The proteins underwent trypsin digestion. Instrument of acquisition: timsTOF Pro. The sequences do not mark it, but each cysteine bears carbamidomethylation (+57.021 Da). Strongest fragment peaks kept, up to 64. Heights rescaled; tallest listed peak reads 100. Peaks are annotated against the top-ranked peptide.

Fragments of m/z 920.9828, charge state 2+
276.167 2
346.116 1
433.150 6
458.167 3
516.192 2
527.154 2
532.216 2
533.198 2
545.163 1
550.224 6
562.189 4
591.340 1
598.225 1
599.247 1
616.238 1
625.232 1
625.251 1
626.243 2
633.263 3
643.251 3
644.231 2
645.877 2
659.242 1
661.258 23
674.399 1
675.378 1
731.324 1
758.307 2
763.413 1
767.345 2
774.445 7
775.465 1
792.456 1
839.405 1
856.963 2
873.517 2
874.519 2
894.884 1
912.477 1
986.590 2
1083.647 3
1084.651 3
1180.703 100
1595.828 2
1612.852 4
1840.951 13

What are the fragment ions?
y2 (276.17); int. CGQ (346.12); int. SCGQ (433.15); b4-H2O (458.17); b5 (533.20); a6 (633.26); b6-H2O (643.25); b6-NH3 (644.23); y12-H2O++ (645.88); b6 (661.26); y13-H2O++ (674.40); b7 (758.31); y14++ (763.41); y7 (774.45); y8 (873.52); y8 isotope (874.52); precursor-NH3++ (912.48); y9 (986.59); y10 (1083.65); y10 isotope (1084.65); y11 (1180.70); y15-NH3 (1595.83); y15 (1612.85); precursor (1840.95)

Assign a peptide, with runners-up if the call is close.
EVSCGQPPLVTNAVITR (confident)

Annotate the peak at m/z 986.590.
The signal at m/z 986.590 corresponds to y9, namely the last 9 residues (LVTNAVITR), charge 1+.

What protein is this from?
Sushi domain-containing protein (GSONMT00033138001, A0A060YQ67, Oncorhynchus mykiss), residues 147 to 163.

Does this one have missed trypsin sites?
No missed cleavages.

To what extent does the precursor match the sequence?
The error is -0.1 ppm relative to the theoretical m/z of 920.9829.